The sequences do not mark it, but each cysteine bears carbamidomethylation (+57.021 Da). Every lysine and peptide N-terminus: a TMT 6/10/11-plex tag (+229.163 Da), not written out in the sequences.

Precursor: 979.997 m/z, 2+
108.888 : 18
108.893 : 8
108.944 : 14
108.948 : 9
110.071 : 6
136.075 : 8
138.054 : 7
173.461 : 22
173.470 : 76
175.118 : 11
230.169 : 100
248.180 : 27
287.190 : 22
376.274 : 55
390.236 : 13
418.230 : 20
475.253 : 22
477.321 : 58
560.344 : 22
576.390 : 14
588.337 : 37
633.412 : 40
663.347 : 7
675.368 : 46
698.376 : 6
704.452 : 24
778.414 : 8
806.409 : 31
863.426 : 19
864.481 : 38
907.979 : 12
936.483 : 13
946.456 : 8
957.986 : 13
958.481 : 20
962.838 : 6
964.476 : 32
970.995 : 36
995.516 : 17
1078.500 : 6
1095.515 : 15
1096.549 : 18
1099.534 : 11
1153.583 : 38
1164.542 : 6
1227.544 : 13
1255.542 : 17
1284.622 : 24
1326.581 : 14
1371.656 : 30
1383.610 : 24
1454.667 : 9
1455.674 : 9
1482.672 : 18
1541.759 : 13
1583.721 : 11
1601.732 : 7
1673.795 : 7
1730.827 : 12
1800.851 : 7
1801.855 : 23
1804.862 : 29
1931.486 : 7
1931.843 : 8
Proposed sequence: GMGLSMGTMCAGVTK
Confidence: almost certain
Modified residues: only the fixed ones
Molecular formula: C75[13C]8H145N19[15N]2O24S4
Cleavages seen: 14 of 14
Neutral mass: 1957.979 Da
Peak assignments: 230.17 [tag ion] | 287.19 [b1] | 376.27 [y1] | 390.24 [a2] | 418.23 [b2] | 475.25 [b3] | 477.32 [y2] | 560.34 [a4] | 576.39 [y3] | 588.34 [b4] | 633.41 [y4] | 675.37 [b5] | 704.45 [y5] | 778.41 [a6] | 806.41 [b6] | 863.43 [b7] | 864.48 [y6] | 936.48 [a8] | 946.46 [b8-H2O] | 964.48 [b8] | 971.00 [p-H2O 2+] | 995.52 [y7] | 1095.52 [b9] | 1153.58 [y9] | 1227.54 [a10] | 1255.54 [b10] | 1284.62 [y10] | 1326.58 [b11] | 1371.66 [y11] | 1383.61 [b12] | 1454.67 [a13] | 1455.67 [a13 isotope] | 1482.67 [b13] | 1541.76 [y13] | 1583.72 [b14]

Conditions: The biological source of the sample is Thermochaetoides thermophila. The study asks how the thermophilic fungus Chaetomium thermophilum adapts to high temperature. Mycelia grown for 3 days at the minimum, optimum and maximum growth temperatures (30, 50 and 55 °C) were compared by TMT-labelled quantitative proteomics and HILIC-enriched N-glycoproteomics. Sample details: strain: CGMCC 3.17990; material: mycelium; medium: CCM medium; time: 3 days growth; temperature: 30, 50 and 55 °C mixed in one TMT set; fraction: 7. Digestion was done with trypsin. Mass spectrometer: Q Exactive Plus. Fragmentation method: HCD.